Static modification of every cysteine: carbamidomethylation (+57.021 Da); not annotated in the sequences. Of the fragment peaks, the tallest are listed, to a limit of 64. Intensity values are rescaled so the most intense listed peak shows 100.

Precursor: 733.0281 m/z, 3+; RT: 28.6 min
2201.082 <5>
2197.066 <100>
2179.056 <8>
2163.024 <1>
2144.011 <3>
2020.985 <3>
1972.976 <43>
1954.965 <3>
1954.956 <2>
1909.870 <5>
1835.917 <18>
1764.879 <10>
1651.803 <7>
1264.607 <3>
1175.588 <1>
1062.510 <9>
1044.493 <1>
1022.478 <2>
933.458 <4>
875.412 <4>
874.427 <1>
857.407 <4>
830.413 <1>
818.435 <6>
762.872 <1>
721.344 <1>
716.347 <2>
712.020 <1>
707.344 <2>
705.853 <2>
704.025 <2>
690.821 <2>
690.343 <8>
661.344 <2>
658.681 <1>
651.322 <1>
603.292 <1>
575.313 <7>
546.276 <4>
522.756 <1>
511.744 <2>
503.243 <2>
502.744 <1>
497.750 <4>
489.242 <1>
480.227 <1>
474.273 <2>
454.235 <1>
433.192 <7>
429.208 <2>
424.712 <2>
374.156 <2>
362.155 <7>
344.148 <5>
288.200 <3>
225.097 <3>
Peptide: SHHALGANSFIEDKDTGELR - 99%
Modified residues: none
Calculated mass: 2196.0560 Da
Explained intensity: 83%
Backbone bonds with an ion: 14 of 19
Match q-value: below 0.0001
Taxon: Caulobacter vibrioides
Neutral mass: 2196.062 Da
Interpreted peaks:
2201.082 <5> ?
2197.066 <100> precursor
2179.056 <8> ?
2163.024 <1> ?
2144.011 <3> ?
2020.985 <3> ?
1972.976 <43> y18
1954.965 <3> y18-H2O
1954.956 <2> ?
1909.870 <5> b18
1835.917 <18> y17
1764.879 <10> y16
1651.803 <7> y15
1264.607 <3> b12
1175.588 <1> y10
1062.510 <9> y9
1044.493 <1> y9-H2O
1022.478 <2> b10
933.458 <4> y8
875.412 <4> b9
874.427 <1> y16-NH3 2+
857.407 <4> b9-H2O
830.413 <1> ?
818.435 <6> y7
762.872 <1> ?
721.344 <1> ?
716.347 <2> ?
712.020 <1> ?
707.344 <2> ?
705.853 <2> ?
704.025 <2> ?
690.821 <2> ?
690.343 <8> y6
661.344 <2> ?
658.681 <1> ?
651.322 <1> ?
603.292 <1> b6
575.313 <7> y5
546.276 <4> b5
522.756 <1> y9-H2O 2+
511.744 <2> b10 2+
503.243 <2> ?
502.744 <1> b10-H2O 2+
497.750 <4> ?
489.242 <1> ?
480.227 <1> ?
474.273 <2> y4
454.235 <1> ?
433.192 <7> b4
429.208 <2> b9-H2O 2+
424.712 <2> ?
374.156 <2> ?
362.155 <7> b3
344.148 <5> b3-H2O
288.200 <3> y2
225.097 <3> b2

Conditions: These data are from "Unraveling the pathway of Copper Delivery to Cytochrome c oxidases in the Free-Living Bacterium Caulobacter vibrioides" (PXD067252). Sample organism: Caulobacter vibrioides NA1000. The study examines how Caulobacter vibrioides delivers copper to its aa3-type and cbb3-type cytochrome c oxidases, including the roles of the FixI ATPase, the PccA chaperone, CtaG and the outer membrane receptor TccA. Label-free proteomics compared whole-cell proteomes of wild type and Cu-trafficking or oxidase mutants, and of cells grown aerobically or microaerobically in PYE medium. Conditions of this sample: strain: NA1000; material: whole cells. enzyme=trypsin. Acquisition was done on timsTOF Pro.